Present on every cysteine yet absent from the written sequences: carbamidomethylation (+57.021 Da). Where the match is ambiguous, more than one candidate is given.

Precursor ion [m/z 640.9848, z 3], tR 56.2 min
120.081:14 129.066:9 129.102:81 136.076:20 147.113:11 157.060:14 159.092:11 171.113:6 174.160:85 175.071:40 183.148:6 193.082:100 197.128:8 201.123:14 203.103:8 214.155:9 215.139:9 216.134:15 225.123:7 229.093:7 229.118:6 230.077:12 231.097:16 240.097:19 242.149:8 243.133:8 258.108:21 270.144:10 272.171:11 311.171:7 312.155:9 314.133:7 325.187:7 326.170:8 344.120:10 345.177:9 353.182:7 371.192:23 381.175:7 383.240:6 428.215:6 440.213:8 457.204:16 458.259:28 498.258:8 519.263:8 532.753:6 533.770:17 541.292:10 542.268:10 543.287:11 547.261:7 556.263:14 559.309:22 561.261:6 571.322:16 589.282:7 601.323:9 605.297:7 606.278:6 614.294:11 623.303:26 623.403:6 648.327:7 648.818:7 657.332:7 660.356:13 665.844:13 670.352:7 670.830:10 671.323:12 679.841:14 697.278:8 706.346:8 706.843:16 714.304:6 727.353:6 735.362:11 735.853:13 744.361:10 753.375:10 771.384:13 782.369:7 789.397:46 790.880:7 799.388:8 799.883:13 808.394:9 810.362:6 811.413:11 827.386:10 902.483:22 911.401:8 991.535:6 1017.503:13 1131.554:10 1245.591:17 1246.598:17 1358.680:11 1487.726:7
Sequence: SKELTTEIDNNIEQISS
Estimated confidence: 99%
PTMs: none | Chemical formula: C79H133N21O34 | Error: +0.1 ppm | Intensity explained: 43% | Cleavages seen: 14 of 16 | Source protein: Keratin, type I cytoskeletal 10 (KRT10, P13645) | Location: 344-360 | Termini: one end was not made by the enzyme
Fragment matches: 175.071 -> y2-H2O | 193.082 -> y2 | 216.134 -> b2 | 344.120 -> internal DNN | 345.177 -> b3 | 353.182 -> internal IEQ-H2O | 371.192 -> internal IEQ | 457.204 -> internal IDNN | 458.259 -> b4 | 541.292 -> b5-H2O | 559.309 -> b5 | 614.294 -> b11-H2O 2+ | 623.303 -> b11 2+ | 660.356 -> b6 | 670.830 -> b12-H2O 2+ | 671.323 -> b12-NH3 2+ | 679.841 -> b12 2+ | 735.362 -> b13-H2O 2+ | 735.853 -> b13-NH3 2+ | 744.361 -> b13 2+ | 771.384 -> b7-H2O | 789.397 -> b7 | 799.388 -> b14-H2O 2+ | 799.883 -> b14-NH3 2+ | 808.394 -> b14 2+ | 902.483 -> b8 | 1017.503 -> b9 | 1131.554 -> b10 | 1245.591 -> b11 | 1246.598 -> b11 13C | 1358.680 -> b12 | 1487.726 -> b13

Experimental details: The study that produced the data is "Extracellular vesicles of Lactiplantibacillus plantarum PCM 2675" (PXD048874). Conditions of this sample: organism: Lactiplantibacillus plantarum; strain: PCM 2675; material: extracellular vesicles; medium: MRS agar. The digesting enzyme was trypsin. The instrument used was Q Exactive HF.